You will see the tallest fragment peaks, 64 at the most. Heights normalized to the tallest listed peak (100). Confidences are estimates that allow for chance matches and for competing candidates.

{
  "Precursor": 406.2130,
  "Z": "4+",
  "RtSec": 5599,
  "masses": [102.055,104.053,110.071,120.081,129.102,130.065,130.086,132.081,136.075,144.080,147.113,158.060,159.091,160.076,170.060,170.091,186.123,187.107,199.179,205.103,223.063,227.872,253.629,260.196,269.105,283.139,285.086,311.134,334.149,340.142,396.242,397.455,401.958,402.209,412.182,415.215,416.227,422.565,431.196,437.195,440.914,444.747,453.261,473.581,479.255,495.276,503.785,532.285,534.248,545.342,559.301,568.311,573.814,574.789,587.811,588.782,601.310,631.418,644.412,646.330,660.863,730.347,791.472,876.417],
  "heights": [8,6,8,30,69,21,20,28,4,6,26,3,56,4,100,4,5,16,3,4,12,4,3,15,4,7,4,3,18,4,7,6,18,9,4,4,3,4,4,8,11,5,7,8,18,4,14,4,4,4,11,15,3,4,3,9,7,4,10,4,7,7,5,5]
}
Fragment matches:
147.113 → y_1+ +K
260.196 → y_2+ +I
545.342 → y_4+ +RE
644.412 → y_5+ +V
791.472 → y_6+ +F
396.242 → y_6++
453.261 → y_7++ +N
503.785 → y_8++ +T
568.311 → y_9++ +E
660.863 → y_11++ +GK
440.914 → y_11+++
479.255 → y_12+++ +D
129.102 → y_1-H2O+
130.086 → y_1-NH3+
444.747 → y_7-NH3++
495.276 → y_8-NH3++
559.301 → y_9-H2O++
401.958 → parent-NH3++++
532.285 → int. FVRE
102.055 → E immonium
120.081 → F immonium
159.091 → W immonium
402.209 → parent-NH3++++ isotope
Candidate peptides:
1. WDGKETNFVREIK (prob. 99%)
Formula: C73H112N20O22
Theoretical neutral mass: 1620.8260 Da
Bond coverage: 10 of 12
Protein: Fatty acid-binding protein, brain (FABP7, O15540)
Location: 98-110
Observed mass: 1620.823 Da
Residues whose order the peaks leave open: G3-K4, R10-E11

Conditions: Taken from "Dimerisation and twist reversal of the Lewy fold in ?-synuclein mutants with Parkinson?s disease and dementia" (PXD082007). This sample is of Homo sapiens origin. Experimental condition: material: brain; extract: sarkosyl-insoluble fraction; method: label-free LC-MS/MS, Q Exactive Plus. The peptides result from digestion with trypsin. The technique used to fragment the peptides was HCD.